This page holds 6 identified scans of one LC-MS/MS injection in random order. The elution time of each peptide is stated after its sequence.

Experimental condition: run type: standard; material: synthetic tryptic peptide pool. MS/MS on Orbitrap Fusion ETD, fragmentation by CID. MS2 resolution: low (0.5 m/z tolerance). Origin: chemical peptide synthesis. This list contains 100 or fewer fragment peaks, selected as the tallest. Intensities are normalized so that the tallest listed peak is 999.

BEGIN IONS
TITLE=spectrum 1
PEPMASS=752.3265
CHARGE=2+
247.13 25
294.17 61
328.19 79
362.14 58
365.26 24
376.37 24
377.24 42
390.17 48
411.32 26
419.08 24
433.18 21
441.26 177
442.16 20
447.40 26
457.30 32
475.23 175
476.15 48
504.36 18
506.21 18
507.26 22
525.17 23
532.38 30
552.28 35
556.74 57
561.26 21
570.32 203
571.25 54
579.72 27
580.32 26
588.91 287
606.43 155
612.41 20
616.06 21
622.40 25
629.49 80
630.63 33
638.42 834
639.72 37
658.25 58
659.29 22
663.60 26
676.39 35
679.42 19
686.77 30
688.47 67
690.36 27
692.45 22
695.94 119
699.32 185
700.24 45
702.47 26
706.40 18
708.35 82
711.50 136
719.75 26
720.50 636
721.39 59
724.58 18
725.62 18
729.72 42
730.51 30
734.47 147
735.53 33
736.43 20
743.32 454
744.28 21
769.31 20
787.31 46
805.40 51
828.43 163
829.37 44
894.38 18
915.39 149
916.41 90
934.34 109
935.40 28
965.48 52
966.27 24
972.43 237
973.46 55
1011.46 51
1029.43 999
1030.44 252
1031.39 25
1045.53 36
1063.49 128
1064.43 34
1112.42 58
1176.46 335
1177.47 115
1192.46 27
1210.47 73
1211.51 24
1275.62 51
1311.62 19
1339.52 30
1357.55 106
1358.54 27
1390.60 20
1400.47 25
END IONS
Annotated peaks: y2+ = 294.17, y3+ = 441.26, y4+ = 570.32, y5+ = 699.32, y6+ = 828.43, y7+ = 915.39, y8+ = 972.43, y9+ = 1029.43, y10+ = 1176.46, y10++ = 588.91, y11+ = 1275.62, y11++ = 638.42, y12+ = 1390.60, y12++ = 695.94, b3+ = 328.19, b4+ = 475.23, b5+ = 532.38, b7+ = 676.39, b8+ = 805.40, b9+ = 934.34, b10+ = 1063.49, b11+ = 1210.47, b12+ = 1357.55, y4-H2O+ = 552.28, y9-H2O+ = 1011.46, y11-H2O++ = 629.49, b4-H2O+ = 457.30, b7-H2O+ = 658.25, b8-H2O+ = 787.31, b11-H2O+ = 1192.46, b12-H2O+ = 1339.52, a6+ = 561.26, precursor-H2O++ = 743.32, y3+ isotope = 442.16, b4+ isotope = 476.15, b7-H2O+ isotope = 659.29, y5+ isotope = 700.24, y6+ isotope = 829.37, b9+ isotope = 935.40, y8+ isotope = 973.46, y9+ isotope = 1030.44, b10+ isotope = 1064.43, y10+ isotope = 1177.47, b11+ isotope = 1211.51, b12+ isotope = 1358.54
Suggested sequence: IDVM[+15.9949]GGSEEEFM[+15.9949]K
Confidence in the match: 0.99
Retention time: 28.2 min

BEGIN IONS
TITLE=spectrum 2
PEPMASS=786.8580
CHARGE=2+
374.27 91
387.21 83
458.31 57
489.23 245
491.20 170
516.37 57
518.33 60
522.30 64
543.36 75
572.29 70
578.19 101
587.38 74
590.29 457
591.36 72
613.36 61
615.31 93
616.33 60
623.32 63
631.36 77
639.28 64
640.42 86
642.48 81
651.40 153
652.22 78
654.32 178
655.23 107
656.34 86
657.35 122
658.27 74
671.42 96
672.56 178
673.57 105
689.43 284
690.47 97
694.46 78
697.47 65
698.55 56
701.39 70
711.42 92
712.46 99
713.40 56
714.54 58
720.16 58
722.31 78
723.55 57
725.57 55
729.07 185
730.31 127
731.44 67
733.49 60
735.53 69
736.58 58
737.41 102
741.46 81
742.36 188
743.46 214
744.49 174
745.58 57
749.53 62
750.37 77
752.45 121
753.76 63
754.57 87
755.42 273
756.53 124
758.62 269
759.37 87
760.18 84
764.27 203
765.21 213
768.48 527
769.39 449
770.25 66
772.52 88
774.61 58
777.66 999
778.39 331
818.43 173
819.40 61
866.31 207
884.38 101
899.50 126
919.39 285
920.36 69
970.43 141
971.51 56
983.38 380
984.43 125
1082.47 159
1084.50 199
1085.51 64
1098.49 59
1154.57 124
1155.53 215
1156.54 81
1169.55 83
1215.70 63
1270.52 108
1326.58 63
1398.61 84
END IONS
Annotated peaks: y3+ = 374.27, y4+ = 489.23, y5+ = 590.29, y6+ = 689.43, y7+ = 818.43, y8+ = 919.39, y9+ = 1082.47, y10++ = 615.31, b4+ = 491.20, b5+ = 654.32, b6+ = 755.42, b7+ = 884.38, b8+ = 983.38, b9+ = 1084.50, b11+ = 1270.52, b12+ = 1398.61, y5-H2O+ = 572.29, b7-H2O+ = 866.31, precursor-H2O++ = 777.66, y5+ isotope = 591.36, y6+ isotope = 690.47, b6+ isotope = 756.53, y7+ isotope = 819.40, y8+ isotope = 920.36, b8+ isotope = 984.43, b9+ isotope = 1085.51
Suggested sequence: [-17.0265]-QTMFYTEVTDAQR
Confidence in the match: 0.99
Retention time: 45.7 min

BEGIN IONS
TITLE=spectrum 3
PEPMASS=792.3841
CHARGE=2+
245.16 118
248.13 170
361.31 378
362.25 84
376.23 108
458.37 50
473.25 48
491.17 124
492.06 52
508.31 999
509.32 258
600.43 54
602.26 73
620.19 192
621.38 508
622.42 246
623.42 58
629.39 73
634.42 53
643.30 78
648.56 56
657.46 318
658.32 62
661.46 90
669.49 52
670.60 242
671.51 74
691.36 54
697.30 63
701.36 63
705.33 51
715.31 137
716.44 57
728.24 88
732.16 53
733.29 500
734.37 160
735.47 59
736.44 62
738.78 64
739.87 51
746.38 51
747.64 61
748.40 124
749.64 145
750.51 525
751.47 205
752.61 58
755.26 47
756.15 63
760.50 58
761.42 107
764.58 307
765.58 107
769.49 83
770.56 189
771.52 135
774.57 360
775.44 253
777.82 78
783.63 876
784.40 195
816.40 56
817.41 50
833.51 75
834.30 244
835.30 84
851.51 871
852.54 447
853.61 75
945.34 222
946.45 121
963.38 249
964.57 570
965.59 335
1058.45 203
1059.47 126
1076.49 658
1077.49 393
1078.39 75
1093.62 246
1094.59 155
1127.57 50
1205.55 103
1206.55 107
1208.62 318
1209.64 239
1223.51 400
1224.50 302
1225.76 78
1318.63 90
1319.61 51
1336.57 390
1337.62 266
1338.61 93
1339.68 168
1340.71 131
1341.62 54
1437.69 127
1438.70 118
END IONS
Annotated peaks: y2+ = 248.13, y3+ = 361.31, y4+ = 508.31, y5+ = 621.38, y6+ = 750.51, y7+ = 851.51, y8+ = 964.57, y9+ = 1093.62, y10+ = 1208.62, y11+ = 1339.68, y11++ = 670.60, b2+ = 245.16, b4+ = 491.17, b5+ = 620.19, b6+ = 733.29, b7+ = 834.30, b8+ = 963.38, b9+ = 1076.49, b10+ = 1223.51, b11+ = 1336.57, b12+ = 1437.69, y7-H2O+ = 833.51, y11-H2O++ = 661.46, b4-H2O+ = 473.25, b5-H2O+ = 602.26, b6-H2O+ = 715.31, b7-H2O+ = 816.40, b8-H2O+ = 945.34, b9-H2O+ = 1058.45, b10-H2O+ = 1205.55, b11-H2O+ = 1318.63, a6+ = 705.33, precursor-H2O++ = 783.63, y3+ isotope = 362.25, b4+ isotope = 492.06, y4+ isotope = 509.32, y5+ isotope = 622.42, b6-H2O+ isotope = 716.44, b6+ isotope = 734.37, y6+ isotope = 751.47, b7+ isotope = 835.30, y7+ isotope = 852.54, b8-H2O+ isotope = 946.45, y8+ isotope = 965.59, b9-H2O+ isotope = 1059.47, b9+ isotope = 1077.49, y9+ isotope = 1094.59, y10+ isotope = 1209.64, b10+ isotope = 1224.50, b11+ isotope = 1337.62, y11+ isotope = 1340.71, b12+ isotope = 1438.70
Suggested sequence: DEMDELTELFITK
Confidence in the match: 0.99
Retention time: 59.4 min

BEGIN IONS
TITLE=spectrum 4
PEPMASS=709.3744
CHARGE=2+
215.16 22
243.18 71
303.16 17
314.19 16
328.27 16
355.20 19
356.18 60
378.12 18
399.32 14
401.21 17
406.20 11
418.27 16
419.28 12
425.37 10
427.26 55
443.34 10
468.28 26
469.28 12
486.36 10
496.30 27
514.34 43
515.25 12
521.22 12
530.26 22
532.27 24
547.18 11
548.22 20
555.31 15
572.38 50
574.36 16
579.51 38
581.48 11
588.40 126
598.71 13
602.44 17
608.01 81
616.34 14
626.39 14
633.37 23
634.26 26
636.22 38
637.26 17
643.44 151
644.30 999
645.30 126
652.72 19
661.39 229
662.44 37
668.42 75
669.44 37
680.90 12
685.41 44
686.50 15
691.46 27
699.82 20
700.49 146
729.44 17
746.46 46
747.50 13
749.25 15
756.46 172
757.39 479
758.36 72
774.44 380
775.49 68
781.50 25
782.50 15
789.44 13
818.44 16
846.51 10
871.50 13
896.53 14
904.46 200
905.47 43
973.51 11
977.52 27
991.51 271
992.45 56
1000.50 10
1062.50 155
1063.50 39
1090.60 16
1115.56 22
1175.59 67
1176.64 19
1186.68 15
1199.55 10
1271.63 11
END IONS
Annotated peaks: y6+ = 644.30, y7+ = 757.39, y8+ = 904.46, y9+ = 991.51, y10+ = 1062.50, y11+ = 1175.59, y11++ = 588.40, b2+ = 243.18, b3+ = 356.18, b4+ = 427.26, b5+ = 514.34, b6+ = 661.39, b7+ = 774.44, b10+ = 1115.56, y5-NH3+ = 530.26, b5-H2O+ = 496.30, b6-H2O+ = 643.44, b7-H2O+ = 756.46, a6+ = 633.37, a7+ = 746.46, precursor-H2O++ = 700.49, b5+ isotope = 515.25, y6+ isotope = 645.30, b6+ isotope = 662.44, y7+ isotope = 758.36, b7+ isotope = 775.49, y8+ isotope = 905.47, y9+ isotope = 992.45, y10+ isotope = 1063.50, y11+ isotope = 1176.64
Suggested sequence: LEIASFLPEDAGR
Confidence in the match: 0.99
Retention time: 48.8 min

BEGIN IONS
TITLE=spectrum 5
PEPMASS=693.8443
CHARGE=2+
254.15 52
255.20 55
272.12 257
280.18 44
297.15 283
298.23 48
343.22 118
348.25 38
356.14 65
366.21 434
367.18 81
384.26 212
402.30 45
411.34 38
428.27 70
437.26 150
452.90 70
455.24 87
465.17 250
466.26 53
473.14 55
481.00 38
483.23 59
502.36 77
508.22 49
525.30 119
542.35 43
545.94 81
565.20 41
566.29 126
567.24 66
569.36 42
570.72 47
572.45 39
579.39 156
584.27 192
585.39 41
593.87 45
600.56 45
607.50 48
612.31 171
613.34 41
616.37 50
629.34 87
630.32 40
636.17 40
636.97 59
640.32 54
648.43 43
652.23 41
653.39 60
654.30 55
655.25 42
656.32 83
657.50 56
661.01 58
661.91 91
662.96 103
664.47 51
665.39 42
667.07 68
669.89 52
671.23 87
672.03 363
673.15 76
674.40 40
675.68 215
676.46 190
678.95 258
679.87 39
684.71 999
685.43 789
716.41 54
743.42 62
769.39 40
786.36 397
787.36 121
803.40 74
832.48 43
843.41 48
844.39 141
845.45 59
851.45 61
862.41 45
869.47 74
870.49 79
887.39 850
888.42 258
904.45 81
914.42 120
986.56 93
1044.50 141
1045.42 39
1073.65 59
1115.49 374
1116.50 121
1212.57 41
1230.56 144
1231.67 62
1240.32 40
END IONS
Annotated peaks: y2+ = 272.12, y3+ = 428.27, y4+ = 542.35, y5+ = 629.34, y6+ = 716.41, y7+ = 803.40, y8+ = 904.45, y10++ = 545.94, b3+ = 297.15, b4+ = 384.26, b5+ = 483.23, b6+ = 584.27, b7+ = 671.23, b11+ = 1115.49, b12+ = 1212.57, y2-H2O+ = 254.15, y2-NH3+ = 255.20, y3-NH3+ = 411.34, y4-NH3+ = 525.30, y5-NH3+ = 612.31, y7-NH3+ = 786.36, y8-NH3+ = 887.39, y9-NH3+ = 986.56, b3-NH3+ = 280.18, b4-H2O+ = 366.21, b5-H2O+ = 465.17, b6-H2O+ = 566.29, b7-H2O+ = 653.39, a4+ = 356.14, a5+ = 455.24, precursor-H2O++ = 684.71, b6+ isotope = 585.39, y5-NH3+ isotope = 613.34, y5+ isotope = 630.32, y7-NH3+ isotope = 787.36, y8-NH3+ isotope = 888.42, b11+ isotope = 1116.50
Suggested sequence: [-17.0265]-QGQSVTSSSNRPR
Confidence in the match: 0.99
Retention time: 14.9 min

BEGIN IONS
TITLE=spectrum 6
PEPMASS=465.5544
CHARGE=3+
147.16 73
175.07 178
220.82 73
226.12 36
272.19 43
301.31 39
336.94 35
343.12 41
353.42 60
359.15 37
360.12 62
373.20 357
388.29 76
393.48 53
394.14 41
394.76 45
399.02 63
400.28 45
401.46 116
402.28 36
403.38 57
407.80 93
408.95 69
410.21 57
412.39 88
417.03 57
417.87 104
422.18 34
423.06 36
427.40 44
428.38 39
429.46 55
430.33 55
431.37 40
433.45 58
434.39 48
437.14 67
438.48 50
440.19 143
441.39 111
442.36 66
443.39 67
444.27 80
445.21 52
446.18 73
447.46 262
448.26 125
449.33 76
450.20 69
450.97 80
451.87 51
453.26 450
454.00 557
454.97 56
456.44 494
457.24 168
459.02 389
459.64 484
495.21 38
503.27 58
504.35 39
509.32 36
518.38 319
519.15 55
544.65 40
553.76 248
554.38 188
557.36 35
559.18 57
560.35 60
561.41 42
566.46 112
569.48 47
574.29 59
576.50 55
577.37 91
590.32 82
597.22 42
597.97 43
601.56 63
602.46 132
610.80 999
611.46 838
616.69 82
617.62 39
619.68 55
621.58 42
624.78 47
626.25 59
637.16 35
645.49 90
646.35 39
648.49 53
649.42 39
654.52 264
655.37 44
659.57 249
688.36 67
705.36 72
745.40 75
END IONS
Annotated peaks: y3+ = 388.29, y4+ = 503.27, y5+ = 590.32, y6+ = 705.36, y9++ = 518.38, y10++ = 553.76, y11++ = 610.80, y11+++ = 407.80, y12++ = 654.52, b2+ = 175.07, b4+ = 360.12, y12-H2O++ = 645.49, precursor-H2O+++ = 459.64
Suggested sequence: SSNASDKDSDLQK
Confidence in the match: 0.99
Retention time: 15.4 min